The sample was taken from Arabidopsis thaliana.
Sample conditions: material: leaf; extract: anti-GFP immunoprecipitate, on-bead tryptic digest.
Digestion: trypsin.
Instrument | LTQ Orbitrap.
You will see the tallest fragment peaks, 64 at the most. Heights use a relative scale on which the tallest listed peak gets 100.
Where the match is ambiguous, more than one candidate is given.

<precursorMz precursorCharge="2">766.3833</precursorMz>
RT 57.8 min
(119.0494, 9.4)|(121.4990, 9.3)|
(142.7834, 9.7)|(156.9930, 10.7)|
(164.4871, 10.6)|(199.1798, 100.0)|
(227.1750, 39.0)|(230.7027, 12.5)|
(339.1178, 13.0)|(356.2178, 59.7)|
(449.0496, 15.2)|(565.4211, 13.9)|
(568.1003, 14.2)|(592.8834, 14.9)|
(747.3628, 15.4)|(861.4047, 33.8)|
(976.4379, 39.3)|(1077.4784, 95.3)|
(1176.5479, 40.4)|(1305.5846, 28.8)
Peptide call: IIEVTDNTEDINR 0.99
Elemental formula: C63H106N18O26
Calculated monoisotopic mass: 1530.7526 Da
Mass error: -0.3 ppm
Share of listed intensity explained: 77%
Bonds covered: 6 of 12
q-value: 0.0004
Neutral mass: 1530.752 Da
Fragment ions:
199.1798: a2
227.1750: b2
356.2178: b3
747.3628: y6
861.4047: y7
976.4379: y8
1077.4784: y9
1176.5479: y10
1305.5846: y11